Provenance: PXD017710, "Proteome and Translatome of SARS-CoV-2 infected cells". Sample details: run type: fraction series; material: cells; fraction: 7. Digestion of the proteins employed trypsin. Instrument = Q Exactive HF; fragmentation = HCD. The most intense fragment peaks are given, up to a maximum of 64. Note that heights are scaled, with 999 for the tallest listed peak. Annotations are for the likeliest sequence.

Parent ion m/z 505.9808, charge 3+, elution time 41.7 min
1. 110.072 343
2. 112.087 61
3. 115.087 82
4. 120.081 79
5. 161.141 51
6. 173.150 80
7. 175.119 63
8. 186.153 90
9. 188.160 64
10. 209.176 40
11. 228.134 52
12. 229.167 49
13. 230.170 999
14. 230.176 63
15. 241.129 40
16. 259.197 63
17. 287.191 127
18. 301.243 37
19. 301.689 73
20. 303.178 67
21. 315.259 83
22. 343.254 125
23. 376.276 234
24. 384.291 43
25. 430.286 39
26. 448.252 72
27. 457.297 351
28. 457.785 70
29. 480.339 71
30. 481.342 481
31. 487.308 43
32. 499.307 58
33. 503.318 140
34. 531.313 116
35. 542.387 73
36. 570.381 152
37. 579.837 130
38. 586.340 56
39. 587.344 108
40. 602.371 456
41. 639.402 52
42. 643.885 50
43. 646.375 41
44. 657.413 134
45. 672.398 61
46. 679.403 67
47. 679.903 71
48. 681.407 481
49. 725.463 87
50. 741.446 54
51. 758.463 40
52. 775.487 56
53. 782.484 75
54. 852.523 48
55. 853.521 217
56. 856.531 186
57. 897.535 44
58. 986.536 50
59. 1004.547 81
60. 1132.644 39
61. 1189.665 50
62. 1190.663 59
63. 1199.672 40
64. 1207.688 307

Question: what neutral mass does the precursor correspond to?
1514.921 Da, found by subtracting 1.00728 from the m/z and multiplying the difference by 3.

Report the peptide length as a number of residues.
The peptide is 9 residues long.

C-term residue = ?
K, that is, lysine.

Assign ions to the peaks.
112.09 = R-NH3 immonium, 230.17 = tag ion, 301.69 = y3++, 315.26 = a1, 343.25 = b1, 376.28 = y1, 457.30 = b2, 457.79 = b6++, 487.31 = y2-H2O, 542.39 = a3, 570.38 = b3, 587.34 = y8++, 602.37 = y3, 639.40 = b4-H2O, 657.41 = b4, 758.46 = b5, 897.54 = b6-NH3

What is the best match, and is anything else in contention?
#1 [TMT6plex]-LNLSTRPEK[TMT6plex] 99%

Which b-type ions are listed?
b1, b2, b3, b4, b5 and b6.